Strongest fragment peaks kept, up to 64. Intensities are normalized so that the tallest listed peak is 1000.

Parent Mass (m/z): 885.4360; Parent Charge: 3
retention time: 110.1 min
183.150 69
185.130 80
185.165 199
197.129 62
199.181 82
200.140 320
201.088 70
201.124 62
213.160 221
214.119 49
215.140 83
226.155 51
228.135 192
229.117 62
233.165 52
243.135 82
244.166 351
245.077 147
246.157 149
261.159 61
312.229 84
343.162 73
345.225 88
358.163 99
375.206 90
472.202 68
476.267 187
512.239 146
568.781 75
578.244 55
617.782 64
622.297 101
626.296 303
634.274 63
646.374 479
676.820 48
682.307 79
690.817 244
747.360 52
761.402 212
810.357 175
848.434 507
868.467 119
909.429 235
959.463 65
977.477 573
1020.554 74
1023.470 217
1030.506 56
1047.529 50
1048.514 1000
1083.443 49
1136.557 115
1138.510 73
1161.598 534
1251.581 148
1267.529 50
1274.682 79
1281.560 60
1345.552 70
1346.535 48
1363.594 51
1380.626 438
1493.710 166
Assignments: 246.157 y2 +AR, 345.225 y3 +V, 476.267 y4 +M, 646.374 y6 +GI, 761.402 y7 +D, 848.434 y8 +S, 977.477 y9 +E, 1048.514 y10 +A, 1161.598 y11 +I, 1274.682 y12 +I, 243.135 b2 +IE, 622.297 b5 +NHQ, 810.357 b7 +GM, 909.429 b8 +V, 1023.470 b9 +N, 512.239 b9++, 1136.557 b10 +L, 568.781 b10++, 1251.581 b11 +D, 626.296 b11++, 1380.626 b12 +E, 690.817 b12++, 1493.710 b13 +I, 747.360 b13++, 959.463 y9-H2O, 1030.506 y10-H2O, 617.782 b11-NH3++, 1363.594 b12-NH3, 682.307 b12-NH3++, 215.140 a2, 185.130 internal-IA, 200.140 internal-NL-CO, 201.088 internal-AE, 214.119 internal-VN, 228.135 internal-NL, 245.077 internal-DE, 343.162 internal-NLD, 358.163 internal-LDE, 472.202 internal-NLDE
Top hit: IENHQGMVNLDEIIAESDGIMVAR
ID confidence: very strong
Theoretical neutral mass: 2653.2840 Da
Mass error: +0.8 ppm
Explained intensity: 78%
Backbone bonds with an ion: 17 of 23

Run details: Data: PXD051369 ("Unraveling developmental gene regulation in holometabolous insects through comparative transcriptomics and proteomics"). The origin of the sample is Bombyx mori. Sample details: material: whole animal; time: pupa, day 3 post-pupation; stage: pupa. The protein sample was treated with trypsin for digestion. How were the spectra acquired? On Orbitrap Exploris 480, using HCD.